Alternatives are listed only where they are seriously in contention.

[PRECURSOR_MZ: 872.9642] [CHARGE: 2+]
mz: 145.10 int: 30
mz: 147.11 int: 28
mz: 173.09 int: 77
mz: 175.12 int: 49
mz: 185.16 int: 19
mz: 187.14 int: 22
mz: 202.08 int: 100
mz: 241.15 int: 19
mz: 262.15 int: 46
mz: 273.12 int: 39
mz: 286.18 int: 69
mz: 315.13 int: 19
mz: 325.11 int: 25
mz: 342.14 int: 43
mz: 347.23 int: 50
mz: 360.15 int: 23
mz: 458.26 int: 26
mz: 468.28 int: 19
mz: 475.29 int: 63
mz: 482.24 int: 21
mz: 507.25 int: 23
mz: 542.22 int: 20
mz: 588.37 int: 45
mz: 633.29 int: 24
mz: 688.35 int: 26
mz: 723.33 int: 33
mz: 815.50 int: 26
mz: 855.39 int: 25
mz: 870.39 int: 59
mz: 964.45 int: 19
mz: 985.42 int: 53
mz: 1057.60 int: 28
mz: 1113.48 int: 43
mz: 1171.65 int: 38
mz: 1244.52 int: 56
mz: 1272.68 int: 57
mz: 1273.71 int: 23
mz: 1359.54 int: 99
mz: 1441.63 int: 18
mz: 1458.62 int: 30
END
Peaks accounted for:
mz,ion
147.11,y1
347.23,y3
475.29,y4
588.37,y5
815.50,y7
1057.60,y9
1171.65,y10
1272.68,y11
202.08,b2
273.12,b3
360.15,b4
458.26,y4-NH3
342.14,b4-H2O
Peptide candidates:
1. SNASLTNNQNLIQSLK [99%]
Mods: none | Molecular formula: C72H125N23O27 | Monoisotopic mass: 1743.9115 Da | Explained intensity: 37% | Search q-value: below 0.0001 | Protein's organism: Homo sapiens | Observed mass: 1743.914 Da | Order not shown by the fragments: S1-N2, N8-Q9, N10-L11, S14-L15

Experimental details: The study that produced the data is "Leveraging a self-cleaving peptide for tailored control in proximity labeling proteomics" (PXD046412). The sample was taken from Homo sapiens. Conditions of this sample: material: cells; extract: streptavidin pull-down of biotinylated proteins. Proteins were subjected to digestion with trypsin. Instrument for these spectra: Q Exactive HF. Fragment peaks have been charge-reduced to 1+ wherever their charge could be determined.